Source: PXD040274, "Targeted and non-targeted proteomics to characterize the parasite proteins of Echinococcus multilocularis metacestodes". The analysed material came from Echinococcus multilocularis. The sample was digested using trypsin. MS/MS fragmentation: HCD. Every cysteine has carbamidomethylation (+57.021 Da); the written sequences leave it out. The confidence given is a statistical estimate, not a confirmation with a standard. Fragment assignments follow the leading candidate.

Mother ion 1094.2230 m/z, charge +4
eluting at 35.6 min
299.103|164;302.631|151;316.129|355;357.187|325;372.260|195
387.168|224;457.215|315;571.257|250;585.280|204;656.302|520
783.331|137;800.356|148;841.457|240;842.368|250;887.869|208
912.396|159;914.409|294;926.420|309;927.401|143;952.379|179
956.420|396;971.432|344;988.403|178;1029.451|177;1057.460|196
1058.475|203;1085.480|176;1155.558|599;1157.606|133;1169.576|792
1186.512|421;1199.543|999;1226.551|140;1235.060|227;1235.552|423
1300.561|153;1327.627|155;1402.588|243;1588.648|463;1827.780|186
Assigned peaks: 1155.56 [y(10)], 656.30 [b(6)], 1588.65 [b(14)], 1186.51 [b(10)], 956.42 [b(8)], 316.13 [internal APM[Oxidation]], 357.19 [b(3)], 842.37 [b(7)], 1402.59 [b(12)], 841.46 [y(7)], 387.17 [internal WEA], 887.87 [b(15) 2+], 1057.46 [b(9)], 372.26 [y(3)], 952.38 [b(16) 2+], 1300.56 [y(23) 2+]
Interpretation: AERPSDWNTETDGEWEAPM[Oxidation]IDNPDCQSAPGCGPWEKPK
Confidence: 90%
Molecular formula: C185H269N51O67S3
Theoretical neutral mass: 4372.8372 Da
Explained intensity: 44%
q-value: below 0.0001
Observed mass: 4372.863 Da
Stretches of unproven order: A1-R3, P4-D6, T11-D12, G13-E14, A17-A28, P29-C31, G32-E35, K36-K38